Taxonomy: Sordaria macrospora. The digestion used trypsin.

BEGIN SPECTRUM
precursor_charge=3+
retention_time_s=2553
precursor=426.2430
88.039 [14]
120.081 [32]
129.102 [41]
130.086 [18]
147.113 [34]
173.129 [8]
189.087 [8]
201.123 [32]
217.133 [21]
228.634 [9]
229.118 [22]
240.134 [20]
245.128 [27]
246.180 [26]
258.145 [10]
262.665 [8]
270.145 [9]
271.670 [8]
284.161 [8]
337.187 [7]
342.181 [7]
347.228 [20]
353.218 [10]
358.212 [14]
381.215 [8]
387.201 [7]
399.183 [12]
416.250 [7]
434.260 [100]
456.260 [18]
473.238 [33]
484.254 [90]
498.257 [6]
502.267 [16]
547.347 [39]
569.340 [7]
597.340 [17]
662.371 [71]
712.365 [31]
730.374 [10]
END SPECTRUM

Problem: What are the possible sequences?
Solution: EKPFLDISTVK
Probability correct: 0.99
Alternative assignments: nothing close

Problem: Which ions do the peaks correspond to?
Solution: 147.113 y1; 246.180 y2; 347.228 y3; 434.260 y4; 547.347 y5; 662.371 y6; 258.145 b2; 502.267 b4; 730.374 b6; 129.102 y1-H2O; 130.086 y1-NH3; 416.250 y4-H2O; 240.134 b2-H2O; 337.187 b3-H2O; 484.254 b4-H2O; 597.340 b5-H2O; 712.365 b6-H2O; 173.129 int IS-CO; 189.087 int ST; 201.123 int IS; 217.133 int PF-CO; 229.118 int LD; 245.128 int PF; 358.212 int PFL; 473.238 int PFLD; 88.039 imm(D); 120.081 imm(F)

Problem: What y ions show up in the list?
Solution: y1, y2, y3, y4, y5 and y6.

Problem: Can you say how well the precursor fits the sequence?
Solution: With a calculated m/z of 426.2431, the error comes to -0.2 ppm.

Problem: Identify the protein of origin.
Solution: Dihydroneopterin aldolase/epimerase domain-containing protein (SMACR_04808, A0A8S8ZRG6), residues 134 to 144.